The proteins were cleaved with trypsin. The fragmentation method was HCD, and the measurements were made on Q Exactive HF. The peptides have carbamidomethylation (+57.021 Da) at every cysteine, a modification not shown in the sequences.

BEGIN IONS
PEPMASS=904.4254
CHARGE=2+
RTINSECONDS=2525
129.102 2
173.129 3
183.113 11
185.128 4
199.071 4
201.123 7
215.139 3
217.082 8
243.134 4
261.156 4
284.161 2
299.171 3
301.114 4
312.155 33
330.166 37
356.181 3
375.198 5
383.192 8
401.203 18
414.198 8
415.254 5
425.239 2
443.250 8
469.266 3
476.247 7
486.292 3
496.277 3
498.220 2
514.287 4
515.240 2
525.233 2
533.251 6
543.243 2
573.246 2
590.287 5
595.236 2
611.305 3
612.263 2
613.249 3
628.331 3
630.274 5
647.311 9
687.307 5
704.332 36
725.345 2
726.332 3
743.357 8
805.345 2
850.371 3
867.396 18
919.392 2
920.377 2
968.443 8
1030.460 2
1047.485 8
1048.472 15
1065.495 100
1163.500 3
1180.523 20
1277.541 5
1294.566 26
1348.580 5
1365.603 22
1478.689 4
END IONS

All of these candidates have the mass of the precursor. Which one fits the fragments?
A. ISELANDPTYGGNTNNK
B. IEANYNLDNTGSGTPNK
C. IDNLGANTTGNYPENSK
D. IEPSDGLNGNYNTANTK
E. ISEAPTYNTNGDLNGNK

The peptide is ISELANDPTYGGNTNNK (A). Ion matches (b and y): 20 for A, 3 for B, 0 for C, 1 for D and 6 for E.

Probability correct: 99%
Fragment matches:
129.10: y(1)-H2O
173.13: a(2)
183.11: b(2)-H2O
185.13: LA internal
199.07: SE-H2O internal
201.12: b(2)
215.14: EL-CO internal
217.08: SE internal
243.13: EL internal
261.16: y(2)
299.17: LAN internal
301.11: AND internal
312.16: b(3)-H2O
330.17: b(3)
375.20: y(3)
401.20: SELA internal
414.20: LAND internal
415.25: a(4)
425.24: b(4)-H2O
443.25: b(4)
476.25: y(4)
486.29: a(5)
496.28: b(5)-H2O
514.29: b(5)
533.25: y(10)²⁺
590.29: y(5)
611.31: b(6)-NH3
628.33: b(6)
647.31: y(6)
687.31: y(7)-NH3
704.33: y(7)
725.35: b(7)-H2O
726.33: b(7)-NH3
743.36: b(7)
850.37: y(8)-NH3
867.40: y(8)
968.44: y(9)
1047.49: y(10)-H2O
1048.47: y(10)-NH3
1065.50: y(10)
1163.50: y(11)-NH3
1180.52: y(11)
1277.54: y(12)-NH3
1294.57: y(12)
1348.58: y(13)-NH3
1365.60: y(13)
1478.69: y(14)